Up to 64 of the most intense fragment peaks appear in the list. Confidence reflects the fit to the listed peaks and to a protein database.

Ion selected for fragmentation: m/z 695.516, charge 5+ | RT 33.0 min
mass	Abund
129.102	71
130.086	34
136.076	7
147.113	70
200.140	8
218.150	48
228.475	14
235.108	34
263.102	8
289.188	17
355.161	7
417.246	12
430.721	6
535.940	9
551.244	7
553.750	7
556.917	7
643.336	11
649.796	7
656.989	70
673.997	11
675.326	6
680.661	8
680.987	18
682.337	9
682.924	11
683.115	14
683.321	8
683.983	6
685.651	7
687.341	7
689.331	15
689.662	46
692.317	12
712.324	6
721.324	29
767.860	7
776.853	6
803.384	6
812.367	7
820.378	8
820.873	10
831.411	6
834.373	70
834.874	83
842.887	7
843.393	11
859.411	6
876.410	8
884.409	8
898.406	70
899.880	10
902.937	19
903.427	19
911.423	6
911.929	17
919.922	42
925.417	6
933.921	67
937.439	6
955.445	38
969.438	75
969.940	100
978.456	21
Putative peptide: HESYRGNASPGAATHDSLSDYGPQDSRPTPM[+15.9949]R - 60%
Measured neutral mass: 3472.544 Da
Fragment ions:
| m/z | ion |
|---|---|
| 136.076 | imm Y |
| 430.721 | y7^2+ |
| 551.244 | b16^3+ |
| 649.796 | b13^2+ |
| 692.317 | y18^3+ |
| 712.324 | b6-18 |
| 859.411 | y15-18^2+ |
| 903.427 | y16-17^2+ |
| 911.929 | y16^2+ |
| 937.439 | y17-64^2+ |
| 969.438 | y17^2+ |
| 969.940 | b19^2+ |

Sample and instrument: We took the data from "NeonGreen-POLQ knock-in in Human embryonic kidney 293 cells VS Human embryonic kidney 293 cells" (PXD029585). The sample under study is from Homo sapiens. The sample: strain: HEK-293T; material: nuclear extract; extract: mNeonGreen-Trap immunoprecipitation. The proteins had been digested by trypsin. Acquisition: HCD on Orbitrap Exploris 480.